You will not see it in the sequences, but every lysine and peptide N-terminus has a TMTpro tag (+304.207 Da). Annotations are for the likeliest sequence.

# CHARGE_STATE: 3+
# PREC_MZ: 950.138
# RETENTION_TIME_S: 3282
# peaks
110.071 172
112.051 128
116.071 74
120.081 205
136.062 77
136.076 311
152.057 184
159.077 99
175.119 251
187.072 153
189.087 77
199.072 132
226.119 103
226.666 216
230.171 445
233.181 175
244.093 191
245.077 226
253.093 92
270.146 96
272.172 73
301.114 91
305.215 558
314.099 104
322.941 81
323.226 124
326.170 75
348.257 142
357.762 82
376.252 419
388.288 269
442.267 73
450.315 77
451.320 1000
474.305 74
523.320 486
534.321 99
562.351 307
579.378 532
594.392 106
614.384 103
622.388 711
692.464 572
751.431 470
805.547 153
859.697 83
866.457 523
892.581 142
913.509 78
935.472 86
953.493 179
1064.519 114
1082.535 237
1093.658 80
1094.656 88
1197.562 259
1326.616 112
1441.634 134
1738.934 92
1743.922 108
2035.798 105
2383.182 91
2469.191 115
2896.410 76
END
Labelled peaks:
- 451.32: y1 +K
- 579.38: y2 +Q
- 692.46: y3 +L
- 805.55: y4 +L
- 892.58: y5 +S
- 1093.66: y8 +GGS
- 376.25: b1 +A
- 523.32: b2 +F
- 622.39: b3 +V
- 751.43: b4 +E
- 866.46: b5 +D
- 953.49: b6 +S
- 1082.54: b7 +E
- 1197.56: b8 +D
- 1326.62: b9 +E
- 1441.63: b10 +D
- 562.35: y2-NH3
- 935.47: b6-H2O
- 1064.52: b7-H2O
- 348.26: a1
- 594.39: a3
- 159.08: internal GE-CO
- 187.07: internal GE
- 244.09: internal DGA
- 245.08: internal ED
- 301.11: internal DGAG
- 442.27: internal SLLQ
- 120.08: immonium F
- 305.22: tag ion
- 1094.66: y8 13C
Putative IDs:
#1 AFVEDSEDEDGAGEGGSSLLQK (firm)
Modifications: only the fixed ones; Formula: C108[13C]14H192N26[15N]4O47; Monoisotopic mass: 2847.3907 Da; Explained intensity: 66%; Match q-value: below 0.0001; Protein match: Protein KRI1 homolog (KRI1, Q8N9T8); Species: Homo sapiens; Measured neutral mass: 2847.392 Da

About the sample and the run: Sample source (organism): Homo sapiens. Sample conditions: strain: LNCaP; material: nuclear lysate. Cleaved with trypsin. The instrument in this experiment was Orbitrap Exploris 480; ions were fragmented by HCD.